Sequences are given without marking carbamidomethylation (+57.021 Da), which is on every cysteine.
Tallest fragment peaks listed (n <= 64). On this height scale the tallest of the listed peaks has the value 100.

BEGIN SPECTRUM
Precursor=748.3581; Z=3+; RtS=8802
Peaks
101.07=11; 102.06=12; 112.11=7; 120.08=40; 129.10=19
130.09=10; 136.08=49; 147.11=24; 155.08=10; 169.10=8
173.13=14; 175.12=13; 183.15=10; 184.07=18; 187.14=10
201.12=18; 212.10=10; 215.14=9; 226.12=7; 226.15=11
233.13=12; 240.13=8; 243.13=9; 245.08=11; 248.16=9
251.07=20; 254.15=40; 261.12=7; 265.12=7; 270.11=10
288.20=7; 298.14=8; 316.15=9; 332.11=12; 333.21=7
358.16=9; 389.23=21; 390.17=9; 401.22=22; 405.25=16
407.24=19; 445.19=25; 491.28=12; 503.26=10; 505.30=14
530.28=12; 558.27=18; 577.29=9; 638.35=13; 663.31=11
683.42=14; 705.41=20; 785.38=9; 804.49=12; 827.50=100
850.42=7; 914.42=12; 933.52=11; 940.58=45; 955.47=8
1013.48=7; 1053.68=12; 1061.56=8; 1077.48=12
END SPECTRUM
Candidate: DGPPPIPYESLYEM(+15.99)FSASVK
Chance of being right: 0.90
Calculated monoisotopic mass: 2242.0504 Da; Precursor error: +0.9 ppm; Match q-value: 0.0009; From protein: Long-chain-fatty-acid--CoA ligase (D9Q98_005564, A0A9D4YVZ4); Location: 36-55; Taxon: Chlorella vulgaris; Stretches of unproven order: D1-P3, P4-I6, P7-L11, S16-A17, S18-V19
Assigned peaks: immonium E 102.06, immonium F 120.08, y1-H2O 129.10, y1-NH3 130.09, immonium Y 136.08, y1 147.11, b3 270.11, y3 333.21, internal PYE 390.17, internal PPPI 405.25, y5 491.28, b6 577.29, y6 638.35, y7 785.38, y8-CH4SO 850.42, y8 914.42, y9-CH4SO 1013.48, y9 1077.48

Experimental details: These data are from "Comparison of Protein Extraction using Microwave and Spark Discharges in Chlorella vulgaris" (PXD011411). Taxonomy: Chlorella vulgaris. The sample: material: whole cells; treatment: spark discharge; extract: pellet; time: directly processed. Cleaved with trypsin. MS2 spectra: HCD, acquired on Q Exactive.